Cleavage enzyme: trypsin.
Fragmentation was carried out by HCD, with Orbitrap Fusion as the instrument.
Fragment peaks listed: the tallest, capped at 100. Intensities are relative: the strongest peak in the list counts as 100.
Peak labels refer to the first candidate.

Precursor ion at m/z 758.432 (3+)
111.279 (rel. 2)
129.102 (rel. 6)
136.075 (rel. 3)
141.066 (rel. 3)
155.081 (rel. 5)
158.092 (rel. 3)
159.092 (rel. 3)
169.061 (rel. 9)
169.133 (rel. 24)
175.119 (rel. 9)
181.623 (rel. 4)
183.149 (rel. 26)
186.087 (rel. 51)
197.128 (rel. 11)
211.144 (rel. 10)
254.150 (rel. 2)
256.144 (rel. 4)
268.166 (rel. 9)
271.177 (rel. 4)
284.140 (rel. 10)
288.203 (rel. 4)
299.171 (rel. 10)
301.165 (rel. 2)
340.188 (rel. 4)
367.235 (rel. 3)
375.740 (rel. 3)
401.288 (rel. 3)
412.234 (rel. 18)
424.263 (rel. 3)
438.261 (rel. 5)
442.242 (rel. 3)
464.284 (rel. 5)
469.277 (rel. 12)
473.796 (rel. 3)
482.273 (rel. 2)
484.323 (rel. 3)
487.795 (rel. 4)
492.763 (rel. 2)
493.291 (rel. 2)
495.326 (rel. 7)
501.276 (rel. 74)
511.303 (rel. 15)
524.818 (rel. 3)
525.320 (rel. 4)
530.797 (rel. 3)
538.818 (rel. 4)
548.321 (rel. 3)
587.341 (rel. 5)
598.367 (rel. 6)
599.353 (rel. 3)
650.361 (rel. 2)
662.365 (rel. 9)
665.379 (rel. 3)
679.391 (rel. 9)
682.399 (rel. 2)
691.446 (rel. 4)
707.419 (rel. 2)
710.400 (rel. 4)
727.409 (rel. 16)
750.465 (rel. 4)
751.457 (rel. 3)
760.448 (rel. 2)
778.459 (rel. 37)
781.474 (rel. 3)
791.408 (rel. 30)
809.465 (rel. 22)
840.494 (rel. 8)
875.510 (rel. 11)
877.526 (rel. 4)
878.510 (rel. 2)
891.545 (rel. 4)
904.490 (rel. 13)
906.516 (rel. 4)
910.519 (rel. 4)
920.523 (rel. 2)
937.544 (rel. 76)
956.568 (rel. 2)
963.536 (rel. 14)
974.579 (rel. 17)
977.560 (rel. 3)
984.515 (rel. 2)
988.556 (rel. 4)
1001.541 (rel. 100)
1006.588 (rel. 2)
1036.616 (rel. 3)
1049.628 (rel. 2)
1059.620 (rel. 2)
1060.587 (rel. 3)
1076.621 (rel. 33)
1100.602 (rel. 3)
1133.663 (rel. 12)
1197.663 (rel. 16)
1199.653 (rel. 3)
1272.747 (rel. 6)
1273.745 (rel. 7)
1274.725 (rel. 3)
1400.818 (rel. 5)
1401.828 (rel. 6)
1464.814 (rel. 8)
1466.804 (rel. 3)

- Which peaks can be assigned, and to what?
  internal-PG: 155.08
a2: 158.09
immonium W: 159.09
b2-17: 169.06
internal-VP-28: 169.13
y1: 175.12
internal-IP-28: 183.15
b2: 186.09
internal-VP: 197.13
internal-IP: 211.14
internal-VPG: 254.15
internal-PW-28: 256.14
internal-PGL: 268.17
a3: 271.18
internal-PW: 284.14
y2: 288.20
b3: 299.17
internal-PIE: 340.19
internal-VPGL: 367.24
y3: 401.29
internal-PWK: 412.23
internal-PGLPV: 464.28
y8-64(2+): 469.28
b9(2+): 482.27
y4-64: 484.32
y8-17(2+): 492.76
y8(2+): 501.28
internal-PWKV: 511.30
internal-IPWK: 525.32
b10(2+): 538.82
y4: 548.32
b11(2+): 587.34
y5-64: 598.37
y5: 662.37
internal-PWKVPG: 665.38
a6: 682.40
b6: 710.40
y6-64: 727.41
a7: 781.47
y6: 791.41
b7: 809.47
y7-64: 840.49
y7: 904.49
b8: 906.52
y8-64: 937.54
b9: 963.54
y8-17: 984.52
y8: 1001.54
y9-64: 1036.62
b10: 1076.62
y9: 1100.60
y10-64: 1133.66
y10: 1197.66
b12: 1272.75
b12 13C: 1273.75
y13-64: 1400.82
y13-64 13C: 1401.83
y13: 1464.81

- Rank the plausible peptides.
  ANIPWKVPGLPVPIENM[+15.9949]ILR (prob. 99%)

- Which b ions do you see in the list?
  b2, b3, b6, b7, b8, b9, b10, b11 and b12.

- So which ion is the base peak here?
  That peak, m/z 1001.541, is y8: the last 8 residues (PIENMILR), charge 1+.

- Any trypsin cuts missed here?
  Total missed: 1 (after K6).